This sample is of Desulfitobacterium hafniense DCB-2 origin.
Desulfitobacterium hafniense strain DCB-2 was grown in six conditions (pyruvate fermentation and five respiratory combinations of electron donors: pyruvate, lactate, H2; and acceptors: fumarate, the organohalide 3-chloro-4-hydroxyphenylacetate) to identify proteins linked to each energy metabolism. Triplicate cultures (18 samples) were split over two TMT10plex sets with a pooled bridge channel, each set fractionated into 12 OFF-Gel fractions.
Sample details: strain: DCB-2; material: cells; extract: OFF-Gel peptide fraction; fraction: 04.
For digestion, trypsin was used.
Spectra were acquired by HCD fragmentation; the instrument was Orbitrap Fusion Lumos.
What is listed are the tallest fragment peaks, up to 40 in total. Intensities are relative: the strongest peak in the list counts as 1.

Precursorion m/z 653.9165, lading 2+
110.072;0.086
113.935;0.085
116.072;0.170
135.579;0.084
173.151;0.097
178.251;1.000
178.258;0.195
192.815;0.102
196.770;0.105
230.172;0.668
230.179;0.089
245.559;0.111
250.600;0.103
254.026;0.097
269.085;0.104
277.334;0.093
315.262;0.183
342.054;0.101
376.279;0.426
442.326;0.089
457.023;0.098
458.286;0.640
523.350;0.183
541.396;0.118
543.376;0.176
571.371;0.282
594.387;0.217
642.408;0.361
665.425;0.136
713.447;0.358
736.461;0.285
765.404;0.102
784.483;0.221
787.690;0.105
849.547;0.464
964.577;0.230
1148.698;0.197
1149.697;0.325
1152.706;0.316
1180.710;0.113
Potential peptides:
- (+229.16)-LDLAAAFK(+229.16) | 99%
Precursor error: +9.4 ppm
Bond coverage: 7 of 7
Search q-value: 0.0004
Source protein: Transcriptional regulator, CdaR (Dhaf_2347, B8FTE4)
Protein positions: 390-397
Organism: Desulfitobacterium hafniense
Assignments:
* 376.279 = y1
* 523.350 = y2
* 594.387 = y3
* 665.425 = y4
* 736.461 = y5
* 849.547 = y6
* 964.577 = y7
* 458.286 = b2
* 571.371 = b3
* 642.408 = b4
* 713.447 = b5
* 784.483 = b6
* 315.262 = a1
* 543.376 = a3
* 230.172 = whole tag